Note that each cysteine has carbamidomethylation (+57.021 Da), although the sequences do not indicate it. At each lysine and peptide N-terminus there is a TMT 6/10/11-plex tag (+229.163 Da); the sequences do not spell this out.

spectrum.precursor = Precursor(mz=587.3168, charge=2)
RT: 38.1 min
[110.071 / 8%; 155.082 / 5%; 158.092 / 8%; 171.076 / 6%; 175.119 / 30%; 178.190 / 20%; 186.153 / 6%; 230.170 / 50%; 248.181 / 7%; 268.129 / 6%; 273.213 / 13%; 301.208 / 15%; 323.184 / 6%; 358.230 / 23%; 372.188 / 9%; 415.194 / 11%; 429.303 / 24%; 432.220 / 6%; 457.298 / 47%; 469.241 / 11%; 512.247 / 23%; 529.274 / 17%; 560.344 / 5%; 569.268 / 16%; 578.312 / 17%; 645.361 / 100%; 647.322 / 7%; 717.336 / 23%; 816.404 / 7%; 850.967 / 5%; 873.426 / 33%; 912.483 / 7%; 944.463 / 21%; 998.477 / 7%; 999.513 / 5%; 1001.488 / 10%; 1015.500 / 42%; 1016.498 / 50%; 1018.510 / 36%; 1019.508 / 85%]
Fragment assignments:
  155.082 GP internal
  158.092 y1-NH3
  171.076 P[+15.9949]G internal
  175.119 y1
  230.170 tag ion
  268.129 GPP[+15.9949] internal
  273.213 a1
  301.208 b1
  358.230 b2
  415.194 y4-NH3
  429.303 a3
  432.220 y4
  457.298 b3
  512.247 y5-NH3
  529.274 y5
  569.268 y6-NH3
  578.312 p-H2O 2+
  645.361 b5
  717.336 y7
  816.404 y8
  873.426 y9
  912.483 b8
  999.513 b9
Peptide: AGVMGPP[+15.9949]GSR, high, 99%
Mods: oxidation on P7 | Formula: C46[13C]4H85N14[15N]O15S | Theoretical neutral mass: 1172.6175 Da | Precursor error: +1.3 ppm | Intensity explained: 59% | Backbone bonds with an ion: 7 of 9 | Observed mass: 1172.619 Da

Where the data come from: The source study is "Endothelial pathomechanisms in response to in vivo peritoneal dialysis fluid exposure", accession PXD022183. Sample origin: Homo sapiens. Proteolysis was carried out with trypsin. Run on Q Exactive, fragmented with HCD.